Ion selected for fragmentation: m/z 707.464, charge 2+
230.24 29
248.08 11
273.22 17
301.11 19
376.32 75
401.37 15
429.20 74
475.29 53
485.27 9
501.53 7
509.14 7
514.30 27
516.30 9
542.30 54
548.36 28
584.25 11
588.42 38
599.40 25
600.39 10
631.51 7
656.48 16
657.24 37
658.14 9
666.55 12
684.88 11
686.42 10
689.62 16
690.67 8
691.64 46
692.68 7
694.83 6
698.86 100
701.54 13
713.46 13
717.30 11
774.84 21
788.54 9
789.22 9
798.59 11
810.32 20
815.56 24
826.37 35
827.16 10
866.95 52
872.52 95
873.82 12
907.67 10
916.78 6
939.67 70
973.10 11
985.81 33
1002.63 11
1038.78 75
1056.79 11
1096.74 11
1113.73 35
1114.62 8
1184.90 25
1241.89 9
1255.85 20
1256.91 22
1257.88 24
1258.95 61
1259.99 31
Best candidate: (tmt)-AQIGNLLVK(tmt)
Probability correct: 0.99
Other candidates: none
Modified residues: a TMT 6/10/11-plex tag on the N-terminus and a TMT 6/10/11-plex tag on K9; Elemental formula: C59[13C]8H118N14[15N]2O16; Calculated mass: 1412.9121 Da; Explained intensity: 58%; From protein: UPF0505 protein C16orf62 (PAPYR_9680, A0ABQ8UAL4); Position in protein: 679-687; Precursor neutral mass: 1412.913 Da; Stretches of unproven order: none
Fragment annotation:
- y1, 376.32
- y2, 475.29
- y3, 588.42
- y4, 701.54
- y5, 815.56
- y6, 872.52
- y7, 985.81
- y8, 1113.73
- b1, 301.11
- b2, 429.20
- b3, 542.30
- b4, 599.40
- b5, 713.46
- b6, 826.37
- b7, 939.67
- b8, 1038.78
- y8-NH3, 1096.74
- a1, 273.22
- a2, 401.37
- a3, 514.30
- y5-NH3 or a6, 798.59
- parent-H2O(2+), 698.86
- b4 M+1, 600.39
- y8 M+1, 1114.62

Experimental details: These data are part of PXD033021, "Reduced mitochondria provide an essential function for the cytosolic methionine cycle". Sample: Paratrimastix pyriformis. The sample: material: cells; tmt channels: differential centrifugation subcellular fractions (LOPIT). Protease used: trypsin. Instrument: Orbitrap Fusion, CID. Low-resolution MS/MS; allow 0.5 m/z on fragment masses.